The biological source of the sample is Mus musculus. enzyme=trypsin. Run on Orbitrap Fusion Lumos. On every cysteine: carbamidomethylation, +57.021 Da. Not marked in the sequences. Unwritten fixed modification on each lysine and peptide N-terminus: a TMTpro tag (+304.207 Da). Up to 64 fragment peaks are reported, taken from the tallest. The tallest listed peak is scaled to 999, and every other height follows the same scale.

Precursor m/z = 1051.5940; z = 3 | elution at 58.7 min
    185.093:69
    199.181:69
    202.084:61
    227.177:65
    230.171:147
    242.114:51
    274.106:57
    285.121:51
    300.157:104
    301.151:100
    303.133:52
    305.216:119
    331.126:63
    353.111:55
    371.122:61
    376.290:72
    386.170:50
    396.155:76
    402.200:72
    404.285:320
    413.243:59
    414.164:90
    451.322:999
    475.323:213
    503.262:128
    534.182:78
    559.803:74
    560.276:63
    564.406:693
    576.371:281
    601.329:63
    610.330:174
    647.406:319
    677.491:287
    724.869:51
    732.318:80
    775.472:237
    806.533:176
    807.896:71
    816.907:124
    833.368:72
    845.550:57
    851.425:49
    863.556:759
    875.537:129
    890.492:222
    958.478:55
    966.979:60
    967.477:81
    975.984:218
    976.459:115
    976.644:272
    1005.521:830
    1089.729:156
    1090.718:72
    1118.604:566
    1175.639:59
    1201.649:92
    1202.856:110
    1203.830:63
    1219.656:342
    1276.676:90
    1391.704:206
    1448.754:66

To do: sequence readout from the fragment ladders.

A neutral mass of 3151.760 Da follows from the precursor at m/z 1051.5940 with charge 3+.

The y ions, taken from the C-terminus, build up from water plus a proton (19.018):
y1 451.322: +432.304 = K(+304.21)
y2 564.406: +113.084 = L/I
y3 677.491: +113.085 = L/I
y4 806.533: +129.042 = E
y5 863.556: +57.023 = G
y6 976.644: +113.088 = L/I
y7 1089.729: +113.085 = L/I
Remainder from the last y ion to MH+: 2063.04 = a stretch of undetermined residues

b series read N-terminus first; origin at a proton (1.007):
b1 404.285: +403.278 = V with the terminal +304.21
b2 475.323: +71.038 = A
b3 576.371: +101.048 = T
b4 647.406: +71.035 = A
b5 775.472: +128.066 = Q
b6 890.492: +115.020 = D
b7 1005.521: +115.029 = D
b8 1118.604: +113.083 = L/I
b9 1219.656: +101.052 = T
b10 1276.676: +57.020 = G
b11 1391.704: +115.028 = D

b 1391.704 plus y 1089.729 differs from the neutral mass plus two protons by 672.34 = a stretch of undetermined residues

Partial sequence: VATAQDDLTGD{672.34}LLGELLK. I and L are not distinguished.

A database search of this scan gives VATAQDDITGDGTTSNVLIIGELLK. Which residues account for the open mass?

672.34 Da is GTTSNVL, whose residues add up to 672.344.
The whole peptide comes to 3151.747 Da, against 3151.760 measured.

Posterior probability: 99%
Interpreted peaks: 451.322 is y1, 1005.521 is b7, 863.556 is y5, 564.406 is y2, 1118.604 is b8, 1219.656 is b9, 404.285 is b1, 647.406 is b4, 677.491 is y3, 576.371 is b3, 976.644 is y6, 775.472 is b5, 890.492 is b6, 475.323 is b2, 1391.704 is b11, 806.533 is y4, 1089.729 is y7, 305.216 is intact tag, 300.157 is int(IGE), 301.151 is int(TAQ), 1201.649 is b9-H2O, 1276.676 is b10, 402.200 is int(TSNV), 376.290 is a1, 199.181 is int(LI-CO), 227.177 is int(LI), 331.126 is int(TGDG), 202.084 is int(SN), 413.243 is int(IIGE), 274.106 is int(TGD), 845.550 is y5-H2O, 303.133 is int(TSN), 285.121 is int(TSN-H2O)